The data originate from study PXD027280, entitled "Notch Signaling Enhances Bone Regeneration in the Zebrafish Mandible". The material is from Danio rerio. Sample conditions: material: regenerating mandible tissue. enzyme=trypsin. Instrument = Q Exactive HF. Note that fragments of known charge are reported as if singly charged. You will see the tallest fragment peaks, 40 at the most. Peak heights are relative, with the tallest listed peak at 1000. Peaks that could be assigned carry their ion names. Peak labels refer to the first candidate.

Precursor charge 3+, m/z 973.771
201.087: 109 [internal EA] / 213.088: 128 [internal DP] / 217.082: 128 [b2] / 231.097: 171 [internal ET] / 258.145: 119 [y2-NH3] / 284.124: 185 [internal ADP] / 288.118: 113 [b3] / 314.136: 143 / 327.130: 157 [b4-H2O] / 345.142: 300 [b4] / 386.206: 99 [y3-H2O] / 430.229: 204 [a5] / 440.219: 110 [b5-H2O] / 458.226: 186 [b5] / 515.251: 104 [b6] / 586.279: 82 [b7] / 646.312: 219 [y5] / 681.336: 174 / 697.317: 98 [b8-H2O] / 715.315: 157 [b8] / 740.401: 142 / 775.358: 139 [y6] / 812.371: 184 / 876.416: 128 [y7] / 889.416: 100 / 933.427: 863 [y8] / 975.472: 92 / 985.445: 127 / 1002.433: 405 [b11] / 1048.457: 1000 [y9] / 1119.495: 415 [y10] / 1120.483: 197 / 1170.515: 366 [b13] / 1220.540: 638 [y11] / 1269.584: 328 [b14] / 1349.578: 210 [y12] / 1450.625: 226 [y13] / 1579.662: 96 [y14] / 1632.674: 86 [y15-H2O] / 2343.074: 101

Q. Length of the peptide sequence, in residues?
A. It has 29 residues.

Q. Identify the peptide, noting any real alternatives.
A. SEAGIGAETADPAVAETETADGTENQEQK (0.99)

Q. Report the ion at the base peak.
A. The signal at m/z 1048.457 corresponds to y9, namely the last 9 residues (DGTENQEQK), charge 1+.

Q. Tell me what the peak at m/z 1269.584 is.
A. Peak at m/z 1269.584, assigned b14: the first 14 residues (SEAGIGAETADPAV), charge 1+.